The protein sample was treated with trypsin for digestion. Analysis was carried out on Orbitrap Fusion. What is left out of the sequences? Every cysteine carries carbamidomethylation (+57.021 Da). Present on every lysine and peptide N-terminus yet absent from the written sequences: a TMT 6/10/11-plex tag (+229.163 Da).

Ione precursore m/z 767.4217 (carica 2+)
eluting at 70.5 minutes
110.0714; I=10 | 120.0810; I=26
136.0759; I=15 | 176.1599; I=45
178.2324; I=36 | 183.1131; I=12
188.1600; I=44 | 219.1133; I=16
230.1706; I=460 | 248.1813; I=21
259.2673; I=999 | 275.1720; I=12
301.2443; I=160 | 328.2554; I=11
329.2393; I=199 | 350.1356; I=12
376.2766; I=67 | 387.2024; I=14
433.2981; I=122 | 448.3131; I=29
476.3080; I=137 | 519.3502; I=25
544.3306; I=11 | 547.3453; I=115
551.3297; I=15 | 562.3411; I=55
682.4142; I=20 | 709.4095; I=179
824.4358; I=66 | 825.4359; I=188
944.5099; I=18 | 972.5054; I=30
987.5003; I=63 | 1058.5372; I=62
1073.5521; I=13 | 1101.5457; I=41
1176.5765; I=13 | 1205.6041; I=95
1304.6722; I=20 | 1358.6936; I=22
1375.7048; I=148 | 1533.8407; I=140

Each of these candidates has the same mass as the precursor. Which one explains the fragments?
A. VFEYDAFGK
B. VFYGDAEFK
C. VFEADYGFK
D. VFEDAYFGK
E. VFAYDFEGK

Best fit: E

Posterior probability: 99%
Ions assigned:
230.1706: cleaved tag
329.2393: b1
825.4359: b5
709.4095: y4
301.2443: a1
1533.8407: precursor
476.3080: b2
433.2981: y2
547.3453: b3
1205.6041: y8
376.2766: y1
824.4358: y5
987.5003: y6
1058.5372: y7
562.3411: y3
1101.5457: b7
972.5054: b6
448.3131: a2
120.0810: immonium F
519.3502: a3
944.5099: a6
219.1133: FA internal
136.0759: immonium Y
1073.5521: a7
350.1356: AYD internal
544.3306: y3-18